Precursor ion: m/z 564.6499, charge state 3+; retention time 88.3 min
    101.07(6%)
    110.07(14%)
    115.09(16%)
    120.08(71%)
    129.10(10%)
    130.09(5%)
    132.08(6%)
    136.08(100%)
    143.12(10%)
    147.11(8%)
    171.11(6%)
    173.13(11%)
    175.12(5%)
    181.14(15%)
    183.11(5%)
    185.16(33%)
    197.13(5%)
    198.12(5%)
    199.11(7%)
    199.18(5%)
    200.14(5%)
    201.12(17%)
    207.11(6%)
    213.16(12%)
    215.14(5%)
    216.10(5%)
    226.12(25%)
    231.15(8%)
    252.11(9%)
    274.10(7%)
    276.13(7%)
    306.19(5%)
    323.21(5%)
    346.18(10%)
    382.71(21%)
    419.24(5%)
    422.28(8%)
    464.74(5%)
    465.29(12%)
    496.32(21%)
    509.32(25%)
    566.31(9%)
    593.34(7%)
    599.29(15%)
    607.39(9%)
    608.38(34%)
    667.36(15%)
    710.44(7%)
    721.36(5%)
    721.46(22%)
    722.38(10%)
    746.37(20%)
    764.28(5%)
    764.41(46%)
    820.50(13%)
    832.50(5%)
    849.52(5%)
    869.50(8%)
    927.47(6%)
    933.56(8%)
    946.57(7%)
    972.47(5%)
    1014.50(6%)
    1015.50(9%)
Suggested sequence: HNIAYFPQIVSVAAR[+6.0201] - very high
PTMs: a heavy SILAC label on R15
Molecular formula: C72[13C]6H120N22O20
Monoisotopic mass: 1690.9251 Da
Precursor error: +1.7 ppm
Explained intensity: 54%
Protein's organism: Homo sapiens
Measured neutral mass: 1690.928 Da
Fragment assignments: 101.07 Imm-Q, 110.07 Imm-H, 120.08 Imm-F, 136.08 Imm-Y, 143.12 int(VA-CO), 171.11 int(VA), 181.14 y1, 185.16 int(IV-CO), 198.12 int(PQ-CO), 213.16 int(IV), 226.12 int(PQ), 252.11 b2, 306.19 y3-NH3, 323.21 y3, 422.28 y4, 509.32 y5, 599.29 b5, 608.38 y6, 721.46 y7, 746.37 b6, 832.50 y8-NH3, 849.52 y8, 946.57 y9

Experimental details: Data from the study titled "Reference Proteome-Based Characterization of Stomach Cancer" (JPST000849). Sample species: Homo sapiens. The sample: strain: SNU-1; material: cells; health: stomach cancer; fraction: fraction 7. Digest: trypsin. Spectra from Q Exactive, fragmentation method HCD.